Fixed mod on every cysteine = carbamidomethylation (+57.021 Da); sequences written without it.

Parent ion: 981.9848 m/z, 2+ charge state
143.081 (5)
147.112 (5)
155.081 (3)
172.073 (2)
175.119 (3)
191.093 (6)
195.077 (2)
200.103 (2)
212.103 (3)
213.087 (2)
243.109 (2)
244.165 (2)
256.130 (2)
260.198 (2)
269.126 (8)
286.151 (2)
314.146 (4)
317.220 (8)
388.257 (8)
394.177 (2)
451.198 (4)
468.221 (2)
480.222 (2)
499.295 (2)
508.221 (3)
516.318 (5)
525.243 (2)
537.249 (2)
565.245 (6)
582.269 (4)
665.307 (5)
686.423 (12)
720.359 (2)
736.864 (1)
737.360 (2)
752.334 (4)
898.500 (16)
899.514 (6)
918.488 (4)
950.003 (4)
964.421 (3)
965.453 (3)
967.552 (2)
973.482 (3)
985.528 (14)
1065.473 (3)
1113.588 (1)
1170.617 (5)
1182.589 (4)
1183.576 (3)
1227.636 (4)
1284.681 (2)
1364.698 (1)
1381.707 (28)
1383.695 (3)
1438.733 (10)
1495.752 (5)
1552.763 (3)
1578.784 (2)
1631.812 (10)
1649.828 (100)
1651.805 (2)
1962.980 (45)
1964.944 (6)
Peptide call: AAGNPGGGPGGGQSPDGLQAGLK
Confidence: near certain
Also possible: none
Modified residues: none | Precursor error: -0.2 ppm | Explained intensity: 72% | Backbone bonds with an ion: 18 of 22 | Source protein: GABA permease (gabP3, A0ABY3Z6Q8) | Residues: 13-35 | Residues the ladder does not order: P9-G10, P15-D16, G17-L18
Assigned peaks: 143.081 is b2; 147.112 is y1; 155.081 is internal-PG; 172.073 is internal-GN; 200.103 is b3; 212.103 is internal-NP; 213.087 is internal-PD; 243.109 is internal-AGN; 260.198 is y2; 269.126 is internal-GNP; 286.151 is a4; 314.146 is b4; 317.220 is y3; 388.257 is y4; 394.177 is b5-17; 451.198 is b6-17; 468.221 is b6; 499.295 is y5-17; 508.221 is b7-17; 516.318 is y5; 525.243 is b7; 565.245 is b8-17; 582.269 is b8; 686.423 is y7; 898.500 is y9; 973.482 is p-17(2+); 985.528 is y10; 1065.473 is b14; 1113.588 is y11; 1170.617 is y12; 1227.636 is y13; 1364.698 is y15-17; 1381.707 is y15; 1438.733 is y16; 1495.752 is y17; 1552.763 is y18; 1631.812 is y19-18; 1649.828 is y19

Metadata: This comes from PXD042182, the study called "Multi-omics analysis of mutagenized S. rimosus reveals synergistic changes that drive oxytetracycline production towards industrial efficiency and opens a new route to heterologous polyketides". Sample: Streptomyces rimosus subsp. rimosus. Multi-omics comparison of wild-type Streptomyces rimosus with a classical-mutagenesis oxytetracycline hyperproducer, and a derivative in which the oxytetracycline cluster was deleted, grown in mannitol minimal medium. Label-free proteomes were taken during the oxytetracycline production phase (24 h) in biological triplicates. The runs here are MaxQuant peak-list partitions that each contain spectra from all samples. Experimental condition: material: cells. The peptides result from digestion with trypsin. For these measurements the instrument was Q Exactive HF. Peaks come from MaxQuant's processed lists, in which most multiply charged fragments are given as 1+.